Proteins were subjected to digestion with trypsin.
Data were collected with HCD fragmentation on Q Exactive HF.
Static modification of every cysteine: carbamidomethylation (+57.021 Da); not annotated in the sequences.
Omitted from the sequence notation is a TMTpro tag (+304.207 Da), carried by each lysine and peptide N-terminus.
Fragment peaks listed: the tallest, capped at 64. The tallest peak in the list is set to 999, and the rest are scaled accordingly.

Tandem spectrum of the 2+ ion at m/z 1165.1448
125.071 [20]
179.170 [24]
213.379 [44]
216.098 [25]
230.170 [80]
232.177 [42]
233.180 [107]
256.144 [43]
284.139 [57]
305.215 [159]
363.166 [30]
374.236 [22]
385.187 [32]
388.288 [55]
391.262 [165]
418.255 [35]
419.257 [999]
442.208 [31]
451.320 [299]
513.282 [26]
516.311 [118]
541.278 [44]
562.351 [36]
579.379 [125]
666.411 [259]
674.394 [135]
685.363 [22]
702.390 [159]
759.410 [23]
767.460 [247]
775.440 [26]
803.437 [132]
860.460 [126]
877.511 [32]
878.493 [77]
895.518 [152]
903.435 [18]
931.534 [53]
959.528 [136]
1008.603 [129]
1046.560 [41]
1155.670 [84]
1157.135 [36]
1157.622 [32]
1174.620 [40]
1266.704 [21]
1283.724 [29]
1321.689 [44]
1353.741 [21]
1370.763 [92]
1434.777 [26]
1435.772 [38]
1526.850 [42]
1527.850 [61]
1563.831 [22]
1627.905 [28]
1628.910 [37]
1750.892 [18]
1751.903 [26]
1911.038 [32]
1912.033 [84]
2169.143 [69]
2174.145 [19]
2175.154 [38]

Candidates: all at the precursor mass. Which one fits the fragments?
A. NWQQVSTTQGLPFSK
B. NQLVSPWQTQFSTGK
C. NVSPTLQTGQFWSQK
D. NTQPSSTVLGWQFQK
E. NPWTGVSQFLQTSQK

NPWTGVSQFLQTSQK, labeled E. b and y ions with a match: 3 for A, 3 for B, 8 for C, 5 for D and 22 for E.

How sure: high, 99%
Identified fragments: 216.098 -> internal SQ, 256.144 -> internal PW-CO, 284.139 -> internal PW, 305.215 -> cleaved tag, 363.166 -> internal SQF, 385.187 -> internal PWT, 391.262 -> a1+, 419.257 -> b1+, 442.208 -> internal PWTG, 451.320 -> y1+, 516.311 -> b2+, 541.278 -> internal PWTGV, 562.351 -> y2-NH3+, 579.379 -> y2+, 666.411 -> y3+, 674.394 -> a3+, 685.363 -> b3-NH3+, 702.390 -> b3+, 767.460 -> y4+, 775.440 -> a4+, 803.437 -> b4+, 860.460 -> b5+, 877.511 -> y5-H2O+, 878.493 -> y5-NH3+, 895.518 -> y5+, 931.534 -> a6+, 959.528 -> b6+, 1008.603 -> y6+, 1046.560 -> b7+, 1155.670 -> y7+, 1174.620 -> b8+, 1266.704 -> y8-NH3+, 1283.724 -> y8+, 1321.689 -> b9+, 1353.741 -> y9-NH3+, 1370.763 -> y9+, 1434.777 -> b10+, 1435.772 -> b10+ isotope, 1526.850 -> y11+, 1527.850 -> y11+ isotope, 1627.905 -> y12+, 1628.910 -> y12+ isotope, 1911.038 -> y14+